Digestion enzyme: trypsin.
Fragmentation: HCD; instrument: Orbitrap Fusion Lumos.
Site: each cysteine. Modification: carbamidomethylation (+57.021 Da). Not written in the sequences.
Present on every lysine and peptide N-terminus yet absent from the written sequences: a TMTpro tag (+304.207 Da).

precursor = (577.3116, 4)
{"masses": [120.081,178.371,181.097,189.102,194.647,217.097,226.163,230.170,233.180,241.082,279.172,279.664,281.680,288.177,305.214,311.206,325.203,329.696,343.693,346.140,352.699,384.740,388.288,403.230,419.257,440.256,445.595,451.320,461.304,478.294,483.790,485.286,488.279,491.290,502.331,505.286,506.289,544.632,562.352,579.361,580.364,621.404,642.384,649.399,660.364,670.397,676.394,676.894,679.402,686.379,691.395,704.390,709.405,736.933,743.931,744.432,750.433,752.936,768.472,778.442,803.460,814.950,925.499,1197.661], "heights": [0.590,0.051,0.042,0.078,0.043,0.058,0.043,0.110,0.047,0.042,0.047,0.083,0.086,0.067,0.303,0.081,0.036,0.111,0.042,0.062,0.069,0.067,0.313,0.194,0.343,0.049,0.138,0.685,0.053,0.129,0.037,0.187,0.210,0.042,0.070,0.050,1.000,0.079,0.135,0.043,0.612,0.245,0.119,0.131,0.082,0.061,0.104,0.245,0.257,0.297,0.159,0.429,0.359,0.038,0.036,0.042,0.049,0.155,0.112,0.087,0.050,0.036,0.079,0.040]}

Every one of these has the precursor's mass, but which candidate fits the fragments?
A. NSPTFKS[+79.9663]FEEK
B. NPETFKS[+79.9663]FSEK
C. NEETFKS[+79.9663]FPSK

Answer: A

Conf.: almost certain, 99%
Marked peaks: immonium F = 120.081 | y1(2+) = 226.163 | y2-H2O(2+) = 281.680 | whole tag = 305.214 | b1 = 419.257 | y1 = 451.320 | a2 = 478.294 | b2-H2O = 488.279 | b2 = 506.289 | y2-H2O = 562.352 | y2 = 580.364 | b6(2+) = 642.384 | a4 = 676.394 | b7-H3PO4(2+) = 676.894 | y6-H3PO4(2+) = 679.402 | b4-H2O = 686.379 | y3-H2O = 691.395 | b4 = 704.390 | y3 = 709.405 | b8-H3PO4(2+) = 750.433 | y7-H3PO4(2+) = 752.936 | y8-H3PO4(2+) = 803.460 | b9-H3PO4(2+) = 814.950 | y5-H3PO4 = 925.499